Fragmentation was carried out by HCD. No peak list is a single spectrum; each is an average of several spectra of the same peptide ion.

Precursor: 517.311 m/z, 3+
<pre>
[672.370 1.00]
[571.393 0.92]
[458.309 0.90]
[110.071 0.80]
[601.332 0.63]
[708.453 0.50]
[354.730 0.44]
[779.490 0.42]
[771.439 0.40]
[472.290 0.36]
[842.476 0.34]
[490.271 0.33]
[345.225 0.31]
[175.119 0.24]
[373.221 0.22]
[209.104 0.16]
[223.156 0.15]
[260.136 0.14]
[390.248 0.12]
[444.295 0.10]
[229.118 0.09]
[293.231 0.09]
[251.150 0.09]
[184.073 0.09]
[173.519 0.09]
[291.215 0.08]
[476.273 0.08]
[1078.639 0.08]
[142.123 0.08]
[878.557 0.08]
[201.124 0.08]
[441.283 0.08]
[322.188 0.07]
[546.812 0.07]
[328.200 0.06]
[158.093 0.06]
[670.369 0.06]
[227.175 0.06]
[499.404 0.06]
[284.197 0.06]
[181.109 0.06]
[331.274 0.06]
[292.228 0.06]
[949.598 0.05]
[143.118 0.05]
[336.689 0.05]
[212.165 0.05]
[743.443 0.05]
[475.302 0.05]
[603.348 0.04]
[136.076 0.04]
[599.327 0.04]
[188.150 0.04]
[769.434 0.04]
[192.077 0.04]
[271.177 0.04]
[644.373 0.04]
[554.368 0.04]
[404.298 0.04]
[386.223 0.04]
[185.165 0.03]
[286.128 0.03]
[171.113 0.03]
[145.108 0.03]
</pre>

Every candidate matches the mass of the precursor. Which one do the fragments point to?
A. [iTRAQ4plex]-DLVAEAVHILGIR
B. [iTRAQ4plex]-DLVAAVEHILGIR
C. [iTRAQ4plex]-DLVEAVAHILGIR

Select C ([iTRAQ4plex]-DLVEAVAHILGIR). The b and y ions that match come to 16 for A, 14 for B and 21 for C.

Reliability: near certain
Ions assigned: immonium H at 110.071, internal AV-CO at 143.118, whole tag at 145.108, y1-NH3 at 158.093, internal AV at 171.113, y1 at 175.119, internal AH-CO at 181.109, internal VE-CO at 201.124, internal AH at 209.104, internal HI-CO at 223.156, internal IL at 227.175, internal VE at 229.118, internal HI at 251.150, b1 at 260.136, y2-NH3 at 271.177, internal ILG at 284.197, internal AHI at 322.188, y3-NH3 at 328.200, y3 at 345.225, y6++ at 354.730, b2 at 373.221, y7++ at 390.248, y4-NH3 at 441.283, a3 at 444.295, y4 at 458.309, b3 at 472.290, y9++ at 475.302, b8++ at 490.271, b9++ at 546.812, y5-NH3 at 554.368, y5 at 571.393, b4 at 601.332, a5 at 644.373, b5 at 672.370, y6 at 708.453, a6 at 743.443, b6 at 771.439, y7 at 779.490, b7 at 842.476, y8 at 878.557, y9 at 949.598, y10 at 1078.639